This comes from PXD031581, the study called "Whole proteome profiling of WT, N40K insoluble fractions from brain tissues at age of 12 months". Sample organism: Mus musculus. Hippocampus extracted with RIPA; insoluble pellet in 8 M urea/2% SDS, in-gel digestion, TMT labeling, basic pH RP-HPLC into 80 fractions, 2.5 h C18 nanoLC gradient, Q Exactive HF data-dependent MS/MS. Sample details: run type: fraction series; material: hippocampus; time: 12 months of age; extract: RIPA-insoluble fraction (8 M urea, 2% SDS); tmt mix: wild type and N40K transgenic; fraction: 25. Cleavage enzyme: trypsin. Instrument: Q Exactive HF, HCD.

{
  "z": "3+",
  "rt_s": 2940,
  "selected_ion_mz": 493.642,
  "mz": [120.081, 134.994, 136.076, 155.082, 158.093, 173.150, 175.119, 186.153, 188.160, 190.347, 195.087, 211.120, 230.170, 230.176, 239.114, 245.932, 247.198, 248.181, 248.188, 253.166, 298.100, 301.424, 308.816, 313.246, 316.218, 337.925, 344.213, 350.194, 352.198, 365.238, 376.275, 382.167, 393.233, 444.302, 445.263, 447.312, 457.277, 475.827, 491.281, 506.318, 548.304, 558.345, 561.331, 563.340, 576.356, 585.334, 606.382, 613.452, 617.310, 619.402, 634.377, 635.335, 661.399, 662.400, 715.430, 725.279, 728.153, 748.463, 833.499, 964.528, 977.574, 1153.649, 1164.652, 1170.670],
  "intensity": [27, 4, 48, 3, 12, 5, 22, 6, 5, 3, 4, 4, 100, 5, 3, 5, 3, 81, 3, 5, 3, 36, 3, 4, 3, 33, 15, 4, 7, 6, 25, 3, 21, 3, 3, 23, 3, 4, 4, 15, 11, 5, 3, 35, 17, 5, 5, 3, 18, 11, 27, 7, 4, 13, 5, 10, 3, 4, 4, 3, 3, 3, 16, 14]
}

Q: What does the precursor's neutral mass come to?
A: The m/z less the proton mass (1.00728), all multiplied by 3, is 1477.904 Da.

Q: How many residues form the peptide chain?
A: 9 residues.

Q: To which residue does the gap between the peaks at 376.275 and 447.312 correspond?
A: Between the peaks lies a gap of 71.037, matching alanine (A), for which the residue mass is 71.037.

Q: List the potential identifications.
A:
* (+229.16)-YLGALREAK(+229.16) (0.99)

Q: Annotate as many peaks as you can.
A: Imm-Y = 136.076 | intact tag = 230.170 | a1 = 365.238 | y1 = 376.275 | b1 = 393.233 | y2 = 447.312 | b2 = 506.318 | y3-H2O = 558.345 | b3 = 563.340 | y3 = 576.356 | a4 = 606.382 | b4 = 634.377 | y4-NH3 = 715.430

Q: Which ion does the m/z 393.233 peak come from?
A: The ion b1 accounts for m/z 393.233: the first residue (Y), charge 1+.

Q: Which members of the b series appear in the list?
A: b1, b2, b3 and b4.

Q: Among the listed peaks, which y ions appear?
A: y1, y2 and y3.

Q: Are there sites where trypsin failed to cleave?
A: Cleavage did not occur after R6; the total is 1.